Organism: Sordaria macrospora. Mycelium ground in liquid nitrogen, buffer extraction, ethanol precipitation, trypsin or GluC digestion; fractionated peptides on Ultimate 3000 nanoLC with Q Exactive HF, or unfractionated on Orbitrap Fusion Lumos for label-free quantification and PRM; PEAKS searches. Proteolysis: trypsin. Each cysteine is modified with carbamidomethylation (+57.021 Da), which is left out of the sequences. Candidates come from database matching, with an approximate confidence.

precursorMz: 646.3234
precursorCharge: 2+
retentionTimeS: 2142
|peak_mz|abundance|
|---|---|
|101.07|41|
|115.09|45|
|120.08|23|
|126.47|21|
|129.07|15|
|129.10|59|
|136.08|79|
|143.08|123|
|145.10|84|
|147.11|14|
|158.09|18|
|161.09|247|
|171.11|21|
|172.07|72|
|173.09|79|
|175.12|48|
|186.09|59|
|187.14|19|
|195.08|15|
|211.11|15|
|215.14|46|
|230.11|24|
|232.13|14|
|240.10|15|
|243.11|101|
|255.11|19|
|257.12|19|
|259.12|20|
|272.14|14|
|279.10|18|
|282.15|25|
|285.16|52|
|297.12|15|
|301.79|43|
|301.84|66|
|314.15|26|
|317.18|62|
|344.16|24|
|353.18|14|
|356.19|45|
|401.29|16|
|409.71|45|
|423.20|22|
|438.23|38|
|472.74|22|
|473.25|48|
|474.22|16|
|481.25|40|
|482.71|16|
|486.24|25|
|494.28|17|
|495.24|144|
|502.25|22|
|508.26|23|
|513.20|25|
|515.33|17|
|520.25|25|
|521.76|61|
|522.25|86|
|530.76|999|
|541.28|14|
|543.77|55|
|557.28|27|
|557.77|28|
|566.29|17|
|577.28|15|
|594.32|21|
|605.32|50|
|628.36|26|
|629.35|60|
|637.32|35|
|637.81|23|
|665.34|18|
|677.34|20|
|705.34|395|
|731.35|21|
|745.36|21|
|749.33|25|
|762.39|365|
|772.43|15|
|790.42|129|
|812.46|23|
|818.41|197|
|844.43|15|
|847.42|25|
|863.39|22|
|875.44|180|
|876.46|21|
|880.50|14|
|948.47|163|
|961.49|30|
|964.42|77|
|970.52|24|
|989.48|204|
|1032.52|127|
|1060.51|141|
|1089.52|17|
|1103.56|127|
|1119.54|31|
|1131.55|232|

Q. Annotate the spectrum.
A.
imm(Q)	101.07
imm(F)	120.08
y2-H2O	143.08
int GQ-CO	158.09
y2	161.09
int LG	171.11
int GN	172.07
int GQ	186.09
y3	232.13
int GNA	243.11
b2-NH3	255.11
int NAA	257.12
b2	272.14
y4-H2O	285.16
int GNAA	314.15
int GQLG	356.19
b7++	409.71
b8++	438.23
y6	474.22
b9-H2O++	486.24
b9++	495.24
b4	520.25
b10-H2O++	521.76
b10-NH3++	522.25
b10++	530.76
b11-H2O++	557.28
b11-NH3++	557.77
b11++	566.29
b5	577.28
parent-H2O++	637.32
parent-NH3++	637.81
a6	677.34
b6	705.34
a7	790.42
b7	818.41
b8	875.44
a9	961.49
b9	989.48
a10	1032.52
b10	1060.51
a11	1103.56
b11	1131.55

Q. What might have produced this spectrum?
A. DRFTGQLGNAAAA [confident]

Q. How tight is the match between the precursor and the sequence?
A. Calc. m/z 646.3231, error +0.5 ppm.

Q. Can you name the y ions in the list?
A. y2, y3 and y6.

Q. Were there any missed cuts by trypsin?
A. 1; cleavage was missed after R2.

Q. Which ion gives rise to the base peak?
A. m/z 530.76 = b10++; the first 10 residues (DRFTGQLGNA), charge 2+.